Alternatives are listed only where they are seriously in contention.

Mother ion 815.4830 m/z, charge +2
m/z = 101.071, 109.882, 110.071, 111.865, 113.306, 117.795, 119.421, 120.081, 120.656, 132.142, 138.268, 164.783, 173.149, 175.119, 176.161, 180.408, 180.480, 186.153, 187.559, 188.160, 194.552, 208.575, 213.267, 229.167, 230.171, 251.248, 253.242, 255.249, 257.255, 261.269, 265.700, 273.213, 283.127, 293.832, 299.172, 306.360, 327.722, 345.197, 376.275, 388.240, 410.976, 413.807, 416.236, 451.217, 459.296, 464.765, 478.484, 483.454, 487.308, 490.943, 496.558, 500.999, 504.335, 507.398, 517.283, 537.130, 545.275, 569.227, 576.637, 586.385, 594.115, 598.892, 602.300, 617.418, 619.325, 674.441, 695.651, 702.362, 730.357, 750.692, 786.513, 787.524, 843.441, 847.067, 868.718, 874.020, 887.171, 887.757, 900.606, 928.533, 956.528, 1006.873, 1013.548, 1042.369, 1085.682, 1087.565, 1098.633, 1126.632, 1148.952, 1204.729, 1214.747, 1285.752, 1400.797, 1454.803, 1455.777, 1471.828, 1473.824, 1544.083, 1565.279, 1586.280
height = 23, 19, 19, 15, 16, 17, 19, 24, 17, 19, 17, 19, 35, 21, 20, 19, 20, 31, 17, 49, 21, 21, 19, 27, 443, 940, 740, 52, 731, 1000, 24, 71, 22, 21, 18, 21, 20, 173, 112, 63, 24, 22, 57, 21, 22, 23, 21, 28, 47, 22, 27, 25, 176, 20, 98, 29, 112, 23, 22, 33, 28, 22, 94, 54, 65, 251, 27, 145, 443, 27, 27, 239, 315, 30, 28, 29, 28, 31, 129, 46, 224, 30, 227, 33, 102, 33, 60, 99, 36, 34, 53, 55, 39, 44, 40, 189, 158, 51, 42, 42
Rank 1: (tmt)-DAEGQLLGLQK(tmt)
Estimated probability: 0.99
Modified residues: a TMT 6/10/11-plex tag on the N-terminus and a TMT 6/10/11-plex tag on K11
Precursor error: +0.7 ppm
Matched intensity: 40%
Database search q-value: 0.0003
Species: Mytilus galloprovincialis
Precursor neutral mass: 1628.951 Da
Order not shown by the fragments: none
Peak labels: y1 at 376.275, y2 at 504.335, y3 at 617.418, y4 at 674.441, y5 at 787.524, y6 at 900.606, y8 at 1085.682, b1 at 345.197, b2 at 416.236, b3 at 545.275, b4 at 602.300, b5 at 730.357, b6 at 843.441, b7 at 956.528, b8 at 1013.548, b9 at 1126.632, y2-NH3 at 487.308, a2 at 388.240, a3 at 517.283, a5 at 702.362, a7 at 928.533, a9 at 1098.633, int GQL at 299.172, imm Q at 101.071, intact tag at 230.171

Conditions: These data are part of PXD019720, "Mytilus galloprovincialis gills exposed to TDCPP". The sample was sourced from Mytilus galloprovincialis. Sample details: run type: fraction series; material: gills; mixed conditions: control, solvent control (acetone) and TDCPP 10 µg/L at 7 and 28 days; extract: high pH reversed-phase peptide fraction; fraction: fraction 4. Digestion protease: trypsin. Analysis was carried out on LTQ Orbitrap Elite.